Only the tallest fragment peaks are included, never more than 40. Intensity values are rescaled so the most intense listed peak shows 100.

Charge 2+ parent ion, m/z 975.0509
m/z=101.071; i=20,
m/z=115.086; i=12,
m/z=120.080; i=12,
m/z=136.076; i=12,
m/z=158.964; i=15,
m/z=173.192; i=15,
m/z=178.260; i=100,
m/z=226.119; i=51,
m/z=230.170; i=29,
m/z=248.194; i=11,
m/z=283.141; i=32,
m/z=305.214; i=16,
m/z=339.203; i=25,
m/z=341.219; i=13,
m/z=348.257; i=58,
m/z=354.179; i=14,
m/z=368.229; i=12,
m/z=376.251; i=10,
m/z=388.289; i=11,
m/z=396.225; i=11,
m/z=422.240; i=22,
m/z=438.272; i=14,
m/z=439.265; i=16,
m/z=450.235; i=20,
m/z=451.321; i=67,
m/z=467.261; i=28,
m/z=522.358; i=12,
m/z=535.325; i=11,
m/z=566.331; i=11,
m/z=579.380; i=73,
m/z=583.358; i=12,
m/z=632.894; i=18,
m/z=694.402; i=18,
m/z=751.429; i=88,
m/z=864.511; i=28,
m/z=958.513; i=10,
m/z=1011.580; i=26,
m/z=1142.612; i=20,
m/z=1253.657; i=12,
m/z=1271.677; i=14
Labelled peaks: 451.32 (y1 +K[TMTpro]), 522.36 (y2 +A), 579.38 (y3 +G), 694.40 (y4 +D), 751.43 (y5 +G), 864.51 (y6 +I), 1011.58 (y7 +F), 1142.61 (y8 +M), 339.20 (b4), 467.26 (b5 +Q), 1253.66 (y9-NH3), 450.24 (b5-NH3), 439.27 (a5), 226.12 (internal PQ), 283.14 (internal GPQ), 341.22 (internal QLV), 354.18 (internal AGPQ), 396.23 (internal GPQL), 438.27 (internal PQLV), 566.33 (internal PQLVQ), 101.07 (immonium Q), 120.08 (immonium F), 305.21 (tag ion)
Likeliest peptide: LAGPQLVQMFIGDGAK[TMTpro], probability 98%
Mods: a TMTpro tag on K16
Precursor mass error: +4.9 ppm
Share of listed intensity explained: 63%
Cleavages seen: 10 of 15
From protein: 26S proteasome regulatory subunit 6A (Psmc3, O88685)
Position in protein: 254-269
Taxon: Mus musculus

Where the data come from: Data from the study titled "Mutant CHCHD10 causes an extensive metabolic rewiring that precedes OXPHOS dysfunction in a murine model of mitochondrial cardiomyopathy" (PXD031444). The sample derives from Mus musculus. Recorded for this sample: material: heart. The peptides result from digestion with trypsin. Mass spectrometer Orbitrap Fusion Lumos, fragmentation HCD.